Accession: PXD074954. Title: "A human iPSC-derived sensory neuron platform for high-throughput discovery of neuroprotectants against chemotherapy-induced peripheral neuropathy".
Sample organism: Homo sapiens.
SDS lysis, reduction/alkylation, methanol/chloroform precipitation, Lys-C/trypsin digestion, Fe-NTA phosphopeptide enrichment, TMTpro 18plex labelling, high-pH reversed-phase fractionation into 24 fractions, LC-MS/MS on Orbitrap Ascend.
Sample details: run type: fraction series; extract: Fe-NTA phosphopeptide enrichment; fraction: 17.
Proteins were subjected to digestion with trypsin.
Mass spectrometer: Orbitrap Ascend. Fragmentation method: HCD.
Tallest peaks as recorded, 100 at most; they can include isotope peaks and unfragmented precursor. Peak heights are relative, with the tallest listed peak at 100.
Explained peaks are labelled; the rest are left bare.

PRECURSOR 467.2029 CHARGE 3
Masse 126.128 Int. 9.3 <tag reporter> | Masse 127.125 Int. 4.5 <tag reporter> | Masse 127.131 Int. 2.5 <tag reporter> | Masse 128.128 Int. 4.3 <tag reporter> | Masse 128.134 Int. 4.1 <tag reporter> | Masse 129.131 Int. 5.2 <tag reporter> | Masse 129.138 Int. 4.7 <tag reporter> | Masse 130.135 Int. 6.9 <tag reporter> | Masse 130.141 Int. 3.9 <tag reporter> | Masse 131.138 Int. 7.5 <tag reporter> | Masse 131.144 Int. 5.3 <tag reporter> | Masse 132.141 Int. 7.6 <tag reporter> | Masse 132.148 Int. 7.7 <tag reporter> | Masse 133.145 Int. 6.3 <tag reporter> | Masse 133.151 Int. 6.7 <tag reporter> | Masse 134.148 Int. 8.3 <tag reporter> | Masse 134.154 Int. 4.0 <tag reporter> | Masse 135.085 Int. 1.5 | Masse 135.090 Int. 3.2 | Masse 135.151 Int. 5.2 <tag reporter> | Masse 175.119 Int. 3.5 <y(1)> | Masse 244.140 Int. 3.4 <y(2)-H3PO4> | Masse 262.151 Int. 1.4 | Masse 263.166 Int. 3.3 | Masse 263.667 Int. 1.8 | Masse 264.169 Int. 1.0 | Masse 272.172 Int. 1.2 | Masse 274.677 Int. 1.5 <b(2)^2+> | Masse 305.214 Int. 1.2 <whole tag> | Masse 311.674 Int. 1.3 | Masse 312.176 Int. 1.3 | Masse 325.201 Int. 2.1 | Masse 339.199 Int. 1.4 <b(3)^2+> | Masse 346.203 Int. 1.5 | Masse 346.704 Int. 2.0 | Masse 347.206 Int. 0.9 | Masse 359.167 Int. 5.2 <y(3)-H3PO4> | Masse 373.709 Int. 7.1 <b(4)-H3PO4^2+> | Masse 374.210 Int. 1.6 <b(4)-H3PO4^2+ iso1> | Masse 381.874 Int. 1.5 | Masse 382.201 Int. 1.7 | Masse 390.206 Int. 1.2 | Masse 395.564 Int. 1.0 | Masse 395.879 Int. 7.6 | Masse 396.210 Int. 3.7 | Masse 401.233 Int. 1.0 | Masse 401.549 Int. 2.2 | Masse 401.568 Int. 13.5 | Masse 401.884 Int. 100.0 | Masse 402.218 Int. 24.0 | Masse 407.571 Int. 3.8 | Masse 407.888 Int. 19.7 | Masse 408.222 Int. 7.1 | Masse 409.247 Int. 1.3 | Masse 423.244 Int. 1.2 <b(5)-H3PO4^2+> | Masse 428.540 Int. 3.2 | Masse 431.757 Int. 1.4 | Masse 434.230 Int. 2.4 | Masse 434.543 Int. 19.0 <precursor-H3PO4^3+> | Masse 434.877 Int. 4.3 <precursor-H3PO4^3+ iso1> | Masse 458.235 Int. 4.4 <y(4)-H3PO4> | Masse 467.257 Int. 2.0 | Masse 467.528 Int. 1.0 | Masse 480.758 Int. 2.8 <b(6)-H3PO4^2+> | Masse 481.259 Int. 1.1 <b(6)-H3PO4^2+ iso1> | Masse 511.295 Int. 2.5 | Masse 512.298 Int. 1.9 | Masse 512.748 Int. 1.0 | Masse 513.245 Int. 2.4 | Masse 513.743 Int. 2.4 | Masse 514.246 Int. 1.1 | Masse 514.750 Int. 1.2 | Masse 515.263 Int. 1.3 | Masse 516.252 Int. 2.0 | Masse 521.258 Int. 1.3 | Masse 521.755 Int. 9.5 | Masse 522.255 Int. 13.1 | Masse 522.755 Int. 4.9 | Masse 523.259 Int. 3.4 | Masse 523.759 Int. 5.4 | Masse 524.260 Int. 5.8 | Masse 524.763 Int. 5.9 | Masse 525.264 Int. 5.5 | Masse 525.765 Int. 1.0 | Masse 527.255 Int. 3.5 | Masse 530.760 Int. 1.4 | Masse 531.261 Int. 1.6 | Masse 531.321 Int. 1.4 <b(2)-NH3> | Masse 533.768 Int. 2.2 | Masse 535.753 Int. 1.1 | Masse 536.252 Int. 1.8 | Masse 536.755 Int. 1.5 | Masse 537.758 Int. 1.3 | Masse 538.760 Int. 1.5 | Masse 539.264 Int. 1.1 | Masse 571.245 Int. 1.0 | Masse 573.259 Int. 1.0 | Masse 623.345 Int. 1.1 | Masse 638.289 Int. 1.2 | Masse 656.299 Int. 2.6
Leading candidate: (+304.21)-SRES(+79.97)VDS(+79.97)R (confidence 98%)
Elemental formula: C43[13C]7H89N15[15N]2O25P2; Calculated monoisotopic mass: 1398.5866 Da; Error: +0.2 ppm; Bonds covered: 3 of 7; Order not fixed by the main ion series: S1-R2, S4-S7